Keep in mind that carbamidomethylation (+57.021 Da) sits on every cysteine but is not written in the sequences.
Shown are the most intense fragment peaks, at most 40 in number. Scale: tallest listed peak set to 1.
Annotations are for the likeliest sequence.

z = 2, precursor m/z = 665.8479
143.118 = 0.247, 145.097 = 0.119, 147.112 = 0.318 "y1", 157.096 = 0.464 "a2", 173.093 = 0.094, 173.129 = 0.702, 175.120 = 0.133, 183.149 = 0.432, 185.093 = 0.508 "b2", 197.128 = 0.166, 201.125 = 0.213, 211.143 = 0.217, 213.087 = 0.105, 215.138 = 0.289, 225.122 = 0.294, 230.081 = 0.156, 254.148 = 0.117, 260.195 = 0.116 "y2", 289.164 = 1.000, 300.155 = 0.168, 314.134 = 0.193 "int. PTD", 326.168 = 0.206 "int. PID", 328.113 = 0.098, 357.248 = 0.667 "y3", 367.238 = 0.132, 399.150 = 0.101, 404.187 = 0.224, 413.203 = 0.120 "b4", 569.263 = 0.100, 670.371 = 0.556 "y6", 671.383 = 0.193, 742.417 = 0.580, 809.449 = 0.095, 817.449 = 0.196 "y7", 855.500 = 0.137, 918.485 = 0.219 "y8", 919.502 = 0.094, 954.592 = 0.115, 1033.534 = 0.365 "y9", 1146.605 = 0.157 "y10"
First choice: SPIDTFPTDPIK
ID confidence: very strong, 99%
PTMs: none
Formula: C61H95N13O20
Calculated monoisotopic mass: 1329.6816 Da
Explained intensity: 39%
Bonds covered: 8 of 11
Protein match: Prostatic acid phosphatase (ACP3, P15309)
Residues: 48-59
Protein's organism: Homo sapiens
Observed mass: 1329.681 Da

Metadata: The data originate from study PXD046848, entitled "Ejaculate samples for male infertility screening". Species sampled: Homo sapiens. Experimental condition: material: spermatozoa; clinical group: healthy normozoospermic fertile. Proteolysis: trypsin. Mass spectrometer used: Q Exactive HF.